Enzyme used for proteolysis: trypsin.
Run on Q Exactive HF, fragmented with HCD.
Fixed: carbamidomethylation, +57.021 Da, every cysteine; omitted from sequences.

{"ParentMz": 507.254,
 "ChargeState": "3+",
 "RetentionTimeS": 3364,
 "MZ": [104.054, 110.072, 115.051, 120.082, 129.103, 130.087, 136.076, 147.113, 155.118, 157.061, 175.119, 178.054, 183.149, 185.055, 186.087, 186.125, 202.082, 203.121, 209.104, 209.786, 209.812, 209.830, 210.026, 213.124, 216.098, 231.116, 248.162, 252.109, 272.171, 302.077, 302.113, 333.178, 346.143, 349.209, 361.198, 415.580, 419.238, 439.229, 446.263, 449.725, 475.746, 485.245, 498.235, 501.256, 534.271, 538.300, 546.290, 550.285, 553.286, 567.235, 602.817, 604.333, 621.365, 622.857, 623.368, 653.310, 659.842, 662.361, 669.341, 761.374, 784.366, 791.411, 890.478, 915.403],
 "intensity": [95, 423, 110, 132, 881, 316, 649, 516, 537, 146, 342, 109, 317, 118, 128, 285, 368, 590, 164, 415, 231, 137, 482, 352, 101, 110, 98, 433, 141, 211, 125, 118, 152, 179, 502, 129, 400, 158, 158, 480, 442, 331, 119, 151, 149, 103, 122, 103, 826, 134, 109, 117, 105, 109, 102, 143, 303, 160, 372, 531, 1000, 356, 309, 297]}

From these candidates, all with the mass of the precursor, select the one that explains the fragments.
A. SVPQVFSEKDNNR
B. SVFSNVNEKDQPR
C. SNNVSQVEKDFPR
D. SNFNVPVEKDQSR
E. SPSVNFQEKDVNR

The answer is C, SNNVSQVEKDFPR. Matched fragment ions of the b and y series: 1 for A, 3 for B, 11 for C, 3 for D and 2 for E.

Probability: 99%
Annotated peaks: y1+ at 175.119, y2+ at 272.171, y3+ at 419.238, y4+ at 534.271, y5+ at 662.361, y6+ at 791.411, y7+ at 890.478, y9++ at 553.286, y10++ at 602.817, y11++ at 659.842, b2+ at 202.082, b2-NH3+ at 185.055, b9-NH3++ at 485.245, p-H2O+++ at 501.256, Imm-F at 120.082